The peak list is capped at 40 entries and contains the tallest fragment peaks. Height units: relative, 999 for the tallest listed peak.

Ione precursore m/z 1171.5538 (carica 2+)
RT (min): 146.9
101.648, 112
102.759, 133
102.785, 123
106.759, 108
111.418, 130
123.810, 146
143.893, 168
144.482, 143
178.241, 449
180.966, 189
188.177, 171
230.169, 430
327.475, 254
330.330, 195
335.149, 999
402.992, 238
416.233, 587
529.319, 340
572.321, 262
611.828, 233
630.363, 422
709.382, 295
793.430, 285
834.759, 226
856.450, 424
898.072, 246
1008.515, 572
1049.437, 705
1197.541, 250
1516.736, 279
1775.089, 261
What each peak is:
335.149  y2
1049.437  y8
416.233  b2
529.319  b3
630.363  b4
793.430  b5
1008.515  b7
230.169  intact tag
Putative peptide: [TMT6plex]-GEITYSQWVPLMEEDC[Carbamidomethyl]R - fairly confident
Modified residues: a TMT 6/10/11-plex tag on the N-terminus and carbamidomethylation on C16
Precursor mass error: +0.4 ppm
Share of listed intensity explained: 46%
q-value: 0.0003
Protein's organism: Felis catus

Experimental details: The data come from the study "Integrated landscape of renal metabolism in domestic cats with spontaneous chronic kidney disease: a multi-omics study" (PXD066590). The origin of the sample is Felis catus. The enzyme used for digestion was trypsin. Spectrometer: Orbitrap Fusion Lumos.